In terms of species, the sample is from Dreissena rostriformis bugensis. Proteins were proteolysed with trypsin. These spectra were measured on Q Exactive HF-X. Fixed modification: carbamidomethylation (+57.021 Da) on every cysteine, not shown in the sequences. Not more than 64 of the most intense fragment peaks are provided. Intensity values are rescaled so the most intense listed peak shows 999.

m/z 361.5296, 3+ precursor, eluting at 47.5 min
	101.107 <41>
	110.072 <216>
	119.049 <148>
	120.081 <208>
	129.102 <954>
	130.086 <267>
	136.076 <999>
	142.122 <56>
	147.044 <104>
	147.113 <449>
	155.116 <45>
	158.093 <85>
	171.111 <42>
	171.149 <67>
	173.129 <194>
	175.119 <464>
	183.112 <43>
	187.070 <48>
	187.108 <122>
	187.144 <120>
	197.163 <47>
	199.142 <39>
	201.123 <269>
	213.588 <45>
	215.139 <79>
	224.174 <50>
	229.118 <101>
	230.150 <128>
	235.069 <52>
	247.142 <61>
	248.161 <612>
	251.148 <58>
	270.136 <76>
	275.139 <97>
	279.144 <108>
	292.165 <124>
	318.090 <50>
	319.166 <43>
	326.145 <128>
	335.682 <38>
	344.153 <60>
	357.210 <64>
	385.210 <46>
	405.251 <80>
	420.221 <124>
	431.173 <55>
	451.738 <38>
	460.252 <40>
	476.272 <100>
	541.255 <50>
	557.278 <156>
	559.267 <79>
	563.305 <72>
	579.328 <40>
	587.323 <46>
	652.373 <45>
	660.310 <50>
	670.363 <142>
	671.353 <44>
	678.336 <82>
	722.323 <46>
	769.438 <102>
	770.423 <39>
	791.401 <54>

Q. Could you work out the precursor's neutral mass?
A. Neutral mass = 3 × (m/z − 1.00728) = 1081.567 Da.

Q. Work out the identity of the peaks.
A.
- y1, 147.113
- y2, 248.161
- y4, 476.272
- y5, 563.305
- y6, 678.336
- y8²⁺, 460.252
- b2, 292.165
- b3, 405.251
- y1-H2O, 129.102
- y1-NH3, 130.086
- y2-H2O, 230.150
- y6-H2O, 660.310
- y8-NH3²⁺, 451.738
- b2-NH3, 275.139
- imm(K), 101.107
- imm(Y), 136.076

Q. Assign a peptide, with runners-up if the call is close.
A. YKIDSDITK
Estimated confidence: 0.99